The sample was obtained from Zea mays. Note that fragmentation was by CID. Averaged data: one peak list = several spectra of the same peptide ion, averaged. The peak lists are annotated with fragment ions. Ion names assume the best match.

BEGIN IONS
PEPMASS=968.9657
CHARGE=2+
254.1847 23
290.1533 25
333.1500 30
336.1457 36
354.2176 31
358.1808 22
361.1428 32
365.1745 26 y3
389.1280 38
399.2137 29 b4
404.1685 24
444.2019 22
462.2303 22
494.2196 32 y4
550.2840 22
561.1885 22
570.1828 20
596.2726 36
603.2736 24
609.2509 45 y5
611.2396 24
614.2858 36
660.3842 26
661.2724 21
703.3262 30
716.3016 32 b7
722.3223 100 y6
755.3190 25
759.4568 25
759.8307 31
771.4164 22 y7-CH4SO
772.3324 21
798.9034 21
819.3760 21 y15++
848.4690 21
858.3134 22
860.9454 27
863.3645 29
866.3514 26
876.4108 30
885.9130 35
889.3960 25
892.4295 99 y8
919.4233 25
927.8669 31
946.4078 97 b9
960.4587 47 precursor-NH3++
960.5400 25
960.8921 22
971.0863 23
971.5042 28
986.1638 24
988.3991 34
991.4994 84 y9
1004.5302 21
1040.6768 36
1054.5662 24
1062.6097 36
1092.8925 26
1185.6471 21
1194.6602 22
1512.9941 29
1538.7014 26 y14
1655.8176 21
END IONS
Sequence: GELVSDDMVVGIIDEAM[+15.9949]K
Assignment confidence: high, 99%
Chemical formula: C81H137N19O31S2
Theoretical neutral mass: 1935.9169 Da
Matched intensity: 33%
Stretches of unproven order: G1-L3, S5-D7, M8-V9, G11-I12, A16-K18